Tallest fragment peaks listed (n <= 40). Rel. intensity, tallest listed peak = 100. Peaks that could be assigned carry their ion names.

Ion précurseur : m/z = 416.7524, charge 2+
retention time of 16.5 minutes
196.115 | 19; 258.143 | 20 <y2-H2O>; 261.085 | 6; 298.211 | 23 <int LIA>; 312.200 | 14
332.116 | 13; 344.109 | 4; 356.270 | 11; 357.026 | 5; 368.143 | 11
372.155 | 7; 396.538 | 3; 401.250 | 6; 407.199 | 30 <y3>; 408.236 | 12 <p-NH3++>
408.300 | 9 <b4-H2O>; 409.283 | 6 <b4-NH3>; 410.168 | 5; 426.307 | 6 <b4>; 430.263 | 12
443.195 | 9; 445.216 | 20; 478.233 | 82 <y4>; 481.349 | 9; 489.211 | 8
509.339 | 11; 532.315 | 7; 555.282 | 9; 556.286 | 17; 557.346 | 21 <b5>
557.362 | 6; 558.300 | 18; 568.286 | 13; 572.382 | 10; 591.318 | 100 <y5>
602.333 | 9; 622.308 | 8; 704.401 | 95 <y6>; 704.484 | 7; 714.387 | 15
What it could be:
1. KLIAMEK: 99%
Molecular formula: C37H69N9O10S
Mass error: +1.7 ppm
Matched intensity: 58%
Cleavages seen: 5 of 6
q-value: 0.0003
Measured neutral mass: 831.490 Da
Order not fixed by the main ion series: E6-K7

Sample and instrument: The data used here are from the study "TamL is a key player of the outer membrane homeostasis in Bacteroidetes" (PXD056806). This sample is of Flavobacterium johnsoniae origin. The sample: medium: CYE medium. The protein sample was treated with trypsin for digestion. Recorded on timsTOF Pro.